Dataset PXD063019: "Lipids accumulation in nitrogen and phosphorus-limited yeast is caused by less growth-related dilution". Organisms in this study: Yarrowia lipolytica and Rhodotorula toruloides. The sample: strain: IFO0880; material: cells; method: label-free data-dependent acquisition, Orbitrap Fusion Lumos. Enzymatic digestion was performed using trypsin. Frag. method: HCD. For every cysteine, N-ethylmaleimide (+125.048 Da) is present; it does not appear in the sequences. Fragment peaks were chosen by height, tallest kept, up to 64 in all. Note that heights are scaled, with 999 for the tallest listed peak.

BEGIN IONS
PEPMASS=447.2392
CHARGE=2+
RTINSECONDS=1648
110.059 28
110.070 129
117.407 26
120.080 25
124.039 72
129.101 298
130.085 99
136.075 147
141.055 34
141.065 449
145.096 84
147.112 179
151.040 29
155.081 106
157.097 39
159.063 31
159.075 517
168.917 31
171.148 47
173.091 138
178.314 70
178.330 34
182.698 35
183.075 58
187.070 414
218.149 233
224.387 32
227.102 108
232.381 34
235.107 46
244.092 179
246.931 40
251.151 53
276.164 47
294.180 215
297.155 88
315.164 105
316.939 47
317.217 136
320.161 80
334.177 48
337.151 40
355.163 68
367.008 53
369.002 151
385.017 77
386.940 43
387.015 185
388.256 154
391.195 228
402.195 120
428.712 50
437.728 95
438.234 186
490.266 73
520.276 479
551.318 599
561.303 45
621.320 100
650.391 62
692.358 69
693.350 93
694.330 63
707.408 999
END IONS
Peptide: GEGVYAVAK (prob. 0.99)
Elemental formula: C40H64N10O13
Theoretical neutral mass: 892.4654 Da
Mass error: -1.8 ppm
Annotated peaks: [(707.408, "y7"), (551.318, "y5"), (159.075, "a2"), (187.070, "b2"), (129.101, "y1-H2O"), (218.149, "y2"), (391.195, "GVYA internal"), (438.234, "precursor-H2O 2+"), (244.092, "b3"), (147.112, "y1"), (388.256, "y4"), (136.075, "Imm-Y"), (317.217, "y3"), (130.085, "y1-NH3"), (320.161, "GVY internal"), (650.391, "y6"), (334.177, "VYA internal"), (276.164, "y5 2+"), (235.107, "YA internal"), (157.097, "GV internal")]